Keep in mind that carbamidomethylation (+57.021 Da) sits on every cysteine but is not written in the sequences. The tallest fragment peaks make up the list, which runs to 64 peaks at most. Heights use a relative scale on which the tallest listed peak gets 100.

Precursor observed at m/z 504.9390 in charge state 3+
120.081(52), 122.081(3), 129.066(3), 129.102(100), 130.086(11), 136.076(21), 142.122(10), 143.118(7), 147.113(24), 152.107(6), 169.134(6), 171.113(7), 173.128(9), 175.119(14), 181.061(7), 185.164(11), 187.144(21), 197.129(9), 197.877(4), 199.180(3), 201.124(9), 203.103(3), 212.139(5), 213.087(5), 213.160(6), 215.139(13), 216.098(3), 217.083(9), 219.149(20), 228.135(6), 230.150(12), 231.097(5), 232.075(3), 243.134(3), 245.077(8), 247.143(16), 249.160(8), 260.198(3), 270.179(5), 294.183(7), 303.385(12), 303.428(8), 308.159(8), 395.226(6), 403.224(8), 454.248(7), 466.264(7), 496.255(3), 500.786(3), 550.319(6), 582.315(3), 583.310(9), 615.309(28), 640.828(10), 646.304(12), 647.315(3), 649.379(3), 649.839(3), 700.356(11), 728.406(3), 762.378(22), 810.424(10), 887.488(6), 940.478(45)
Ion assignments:
Imm-F 120.081
y(1)-H2O 129.102
y(1)-NH3 130.086
Imm-Y 136.076
y(1) 147.113
a(2) 187.144
b(2)-H2O 197.129
b(2) 215.139
y(2) 294.183
y(3) 395.226
y(4) 466.264
y(11)-H2O(2+) 640.828
y(11)(2+) 649.839
y(12)(2+) 700.356
y(6) 728.406
y(8) 940.478
Top hit: LTETKPDYVATFK
How sure: very strong, 99%
Alternative assignments: none close
Molecular formula: C70H109N15O22
Error: +5.3 ppm
Order not shown by the fragments: E3-K5, P6-D7, Y8-V9

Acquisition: Proteolytic enzyme: trypsin. The fragments were produced by HCD.